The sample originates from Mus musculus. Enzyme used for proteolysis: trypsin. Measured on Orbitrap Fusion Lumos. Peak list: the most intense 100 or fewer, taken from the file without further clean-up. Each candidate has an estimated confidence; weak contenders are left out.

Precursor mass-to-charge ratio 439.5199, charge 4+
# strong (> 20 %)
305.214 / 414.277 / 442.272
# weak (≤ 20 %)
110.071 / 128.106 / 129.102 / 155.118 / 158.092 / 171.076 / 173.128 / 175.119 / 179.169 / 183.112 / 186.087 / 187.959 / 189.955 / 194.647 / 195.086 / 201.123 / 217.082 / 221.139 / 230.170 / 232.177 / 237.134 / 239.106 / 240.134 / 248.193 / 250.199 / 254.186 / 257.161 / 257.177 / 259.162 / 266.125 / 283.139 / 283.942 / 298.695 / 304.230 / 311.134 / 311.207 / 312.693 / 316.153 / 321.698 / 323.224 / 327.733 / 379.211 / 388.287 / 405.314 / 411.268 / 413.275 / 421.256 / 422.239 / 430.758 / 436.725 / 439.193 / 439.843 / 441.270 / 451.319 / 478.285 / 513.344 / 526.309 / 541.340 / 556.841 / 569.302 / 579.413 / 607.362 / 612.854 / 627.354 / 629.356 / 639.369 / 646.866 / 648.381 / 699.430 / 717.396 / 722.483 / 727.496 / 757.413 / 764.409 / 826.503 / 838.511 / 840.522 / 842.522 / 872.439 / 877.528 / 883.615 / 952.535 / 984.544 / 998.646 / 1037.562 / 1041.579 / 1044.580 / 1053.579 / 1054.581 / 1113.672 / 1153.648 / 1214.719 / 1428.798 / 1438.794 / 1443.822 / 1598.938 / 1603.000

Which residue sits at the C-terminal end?
K = lysine.

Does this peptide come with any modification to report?
Reportable modification: yes; a TMTpro tag on the N-terminus, a TMTpro tag on K6 and a TMTpro tag on K7.

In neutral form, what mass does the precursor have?
1754.050 Da, where the mass equals 4 times (m/z − 1.00728).

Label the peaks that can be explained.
[(451.319, "y1 +K(tmtpro)"), (883.615, "y2 +K(tmtpro)"), (998.646, "y3 +D"), (1113.672, "y4 +D"), (1214.719, "y5 +T"), (442.272, "b1 +(tmtpro)-H"), (541.340, "b2 +V"), (321.698, "b3²⁺ +T"), (757.413, "b4 +D"), (379.211, "b4²⁺"), (872.439, "b5 +D"), (436.725, "b5²⁺"), (312.693, "b3-H2O²⁺"), (414.277, "a1"), (513.344, "a2"), (173.128, "int VT-CO"), (183.112, "int VT-H2O"), (201.123, "int VT"), (217.082, "int TD"), (764.409, "int TDDK(tmtpro)"), (110.071, "Imm-H"), (305.214, "intact tag")]

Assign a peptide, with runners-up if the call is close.
(tmtpro)-HVTDDK(tmtpro)K(tmtpro) (99%)